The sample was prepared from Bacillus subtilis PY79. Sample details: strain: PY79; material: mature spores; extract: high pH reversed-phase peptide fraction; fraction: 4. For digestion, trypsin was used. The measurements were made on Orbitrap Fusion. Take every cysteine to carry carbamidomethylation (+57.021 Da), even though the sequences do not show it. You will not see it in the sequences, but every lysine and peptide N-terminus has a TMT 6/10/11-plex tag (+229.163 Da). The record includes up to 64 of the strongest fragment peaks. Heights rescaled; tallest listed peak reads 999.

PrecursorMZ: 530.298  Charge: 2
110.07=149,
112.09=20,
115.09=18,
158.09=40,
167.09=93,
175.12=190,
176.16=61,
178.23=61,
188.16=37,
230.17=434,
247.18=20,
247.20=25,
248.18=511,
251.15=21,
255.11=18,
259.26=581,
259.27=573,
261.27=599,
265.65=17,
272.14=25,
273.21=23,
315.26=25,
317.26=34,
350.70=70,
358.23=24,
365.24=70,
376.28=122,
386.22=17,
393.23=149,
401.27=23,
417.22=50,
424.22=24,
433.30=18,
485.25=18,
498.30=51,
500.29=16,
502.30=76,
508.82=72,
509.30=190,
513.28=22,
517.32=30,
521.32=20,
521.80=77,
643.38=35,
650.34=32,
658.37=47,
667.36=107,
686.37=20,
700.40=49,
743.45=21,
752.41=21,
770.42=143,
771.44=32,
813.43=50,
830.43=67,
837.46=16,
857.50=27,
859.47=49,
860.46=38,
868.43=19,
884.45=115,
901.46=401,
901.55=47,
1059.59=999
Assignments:
* 110.07 = immonium H
* 112.09 = immonium R-NH3
* 158.09 = y1-NH3
* 175.12 = y1
* 230.17 = intact tag
* 272.14 = y2-NH3
* 350.70 = b4++
* 365.24 = a1
* 386.22 = b5++
* 393.23 = b1
* 417.22 = y4
* 502.30 = a2
* 513.28 = y5-NH3
* 643.38 = b3
* 650.34 = y6-NH3
* 667.36 = y6
* 700.40 = b4
* 771.44 = b5
* 1059.59 = precursor
Rank 1: YHLGANR (probable)
Formula: C44[13C]4H75N14[15N]O12
Explained intensity: 36%
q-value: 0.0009
Source protein: 2-oxoglutarate dehydrogenase E1 component (odhA, P23129)
Precursor neutral mass: 1058.581 Da
Order taken from the database: H2-L3